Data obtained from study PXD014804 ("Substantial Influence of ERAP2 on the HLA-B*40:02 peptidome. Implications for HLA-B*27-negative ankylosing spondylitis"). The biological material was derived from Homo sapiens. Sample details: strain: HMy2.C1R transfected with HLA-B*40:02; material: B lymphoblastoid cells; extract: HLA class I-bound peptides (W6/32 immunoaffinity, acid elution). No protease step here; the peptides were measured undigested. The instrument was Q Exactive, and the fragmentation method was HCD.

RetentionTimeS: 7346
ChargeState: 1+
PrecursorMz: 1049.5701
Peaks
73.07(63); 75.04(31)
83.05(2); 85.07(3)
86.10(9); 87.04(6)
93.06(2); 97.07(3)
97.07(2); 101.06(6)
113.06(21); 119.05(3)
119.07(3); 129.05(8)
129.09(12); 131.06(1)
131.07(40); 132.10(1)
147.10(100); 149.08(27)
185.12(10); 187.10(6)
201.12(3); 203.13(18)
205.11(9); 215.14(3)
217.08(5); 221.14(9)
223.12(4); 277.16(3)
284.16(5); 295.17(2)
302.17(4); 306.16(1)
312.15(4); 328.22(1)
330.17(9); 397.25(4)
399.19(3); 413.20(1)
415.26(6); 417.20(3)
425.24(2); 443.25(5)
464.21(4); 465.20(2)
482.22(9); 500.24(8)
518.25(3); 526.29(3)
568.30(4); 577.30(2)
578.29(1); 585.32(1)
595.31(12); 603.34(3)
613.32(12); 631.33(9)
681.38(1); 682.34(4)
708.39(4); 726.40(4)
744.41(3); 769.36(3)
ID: SELSTLLSSL
Chance of being right: 90%
Formula: C45H80N10O18
Matched intensity: 14%
Bonds covered: 7 of 9
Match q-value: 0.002
Protein match: Nucleoporin NUP188 (NUP188, Q5SRE5)
Residues: 1689-1698
Taxon: Homo sapiens
Measured neutral mass: 1048.563 Da
Order not shown by the fragments: S1-E2
Annotation:
* 613.32 = b6-H2O
* 330.17 = b3
* 86.10 = L/I immonium
* 631.33 = b6
* 500.24 = b5-H2O
* 217.08 = b2
* 302.17 = a3
* 726.40 = b7-H2O
* 201.12 = y2-H2O
* 518.25 = b5
* 603.34 = a6
* 744.41 = b7
* 417.20 = b4
* 132.10 = y1
* 306.16 = y3